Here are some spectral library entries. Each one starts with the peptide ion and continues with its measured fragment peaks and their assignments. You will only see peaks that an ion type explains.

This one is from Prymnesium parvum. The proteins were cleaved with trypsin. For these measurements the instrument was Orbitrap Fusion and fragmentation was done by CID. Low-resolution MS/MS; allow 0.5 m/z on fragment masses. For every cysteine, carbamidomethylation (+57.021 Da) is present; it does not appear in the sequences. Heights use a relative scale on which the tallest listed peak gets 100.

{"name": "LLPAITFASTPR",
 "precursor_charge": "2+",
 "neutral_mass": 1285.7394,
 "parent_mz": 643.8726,
 "data": [[199.17, 3, "a2"], [227.19, 6, "b2"], [254.17, 2, "y2-H2O"], [272.23, 16, "y2"], [355.22, 2, "y3-H2O"], [373.25, 20, "y3"], [374.24, 4, "y3 iso1"], [395.27, 3, "b4"], [460.29, 11, "y4"], [461.21, 3, "y4 iso1"], [508.40, 11, "b5"], [530.78, 100, "y10++"], [531.30, 46, "y5"], [634.85, 8, "precursor-H2O++"], [678.38, 5, "y6"], [756.50, 5, "b7"], [779.45, 12, "y7"], [780.42, 5, "y7 iso1"], [827.51, 11, "b8"], [828.50, 3, "b8 iso1"], [892.50, 3, "y8"], [896.60, 2, "b9-H2O"], [914.59, 13, "b9"], [915.54, 5, "b9 iso1"], [997.53, 7, "b10-H2O"], [998.50, 5, "b10-H2O iso1"], [1015.51, 11, "b10"], [1016.45, 5, "b10 iso1"], [1060.63, 18, "y10"], [1061.60, 10, "y10 iso1"]]}
Confidence in the match: 0.99

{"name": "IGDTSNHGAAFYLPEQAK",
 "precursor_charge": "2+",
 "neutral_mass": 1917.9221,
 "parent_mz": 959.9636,
 "data": [[572.30, 100, "y5"], [573.26, 20, "y5 iso1"], [685.31, 12, "y6"], [697.29, 10, "a7"], [708.23, 5, "b7-NH3"], [725.39, 23, "b7"], [782.34, 10, "b8"], [817.33, 22, "y15++"], [836.36, 5, "b9-NH3"], [848.44, 28, "y7"], [849.34, 6, "y7 iso1"], [853.40, 17, "b9"], [854.56, 5, "b9 iso1"], [906.34, 5, "b10-H2O"], [924.45, 34, "b10"], [951.04, 27, "precursor-H2O++"], [1066.41, 17, "y9"], [1071.55, 28, "b11"], [1072.39, 11, "b11 iso1"], [1194.65, 49, "y11"], [1195.46, 16, "y11 iso1"], [1234.52, 53, "b12"], [1235.37, 8, "b12 iso1"], [1314.68, 4, "y12-NH3"], [1330.69, 14, "b13-NH3"], [1331.66, 23, "y12"], [1332.75, 14, "y12 iso1"], [1347.63, 96, "b13"], [1445.61, 4, "y13"]]}
Confidence in the match: 0.99

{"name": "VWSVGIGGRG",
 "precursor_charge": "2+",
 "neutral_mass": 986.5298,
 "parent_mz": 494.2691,
 "data": [[159.18, 2, "immonium W"], [215.13, 3, "y2-NH3"], [258.15, 15, "a2"], [286.14, 56, "b2"], [289.19, 7, "y3"], [346.21, 33, "y4"], [355.19, 3, "b3-H2O"], [373.18, 11, "b3"], [444.31, 7, "a4"], [454.27, 21, "b4-H2O"], [456.76, 12, "b9++"], [459.29, 10, "y5"], [472.21, 8, "b4"], [485.30, 67, "precursor-H2O++"], [511.25, 3, "b5-H2O"], [516.31, 41, "y6"], [529.23, 6, "b5"], [615.33, 14, "y7"], [624.32, 8, "b6-H2O"], [642.33, 17, "b6"], [643.40, 2, "b6 iso1"], [684.34, 3, "y8-H2O"], [699.32, 3, "b7"], [702.42, 100, "y8"], [888.56, 3, "y9"]]}
Confidence in the match: 0.99

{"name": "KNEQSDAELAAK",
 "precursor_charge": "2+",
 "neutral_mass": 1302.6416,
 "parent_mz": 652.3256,
 "data": [[372.27, 20, "b3"], [402.20, 14, "y4"], [587.12, 15, "b5"], [588.26, 100, "y11++"], [602.26, 21, "y6"], [643.28, 58, "precursor-H2O++"], [702.34, 13, "b6"], [804.38, 25, "y8"], [1015.30, 29, "b9"], [1086.38, 31, "b10"], [1087.52, 15, "b10 iso1"], [1157.49, 30, "b11"], [1175.70, 48, "y11"]]}
Confidence in the match: 0.98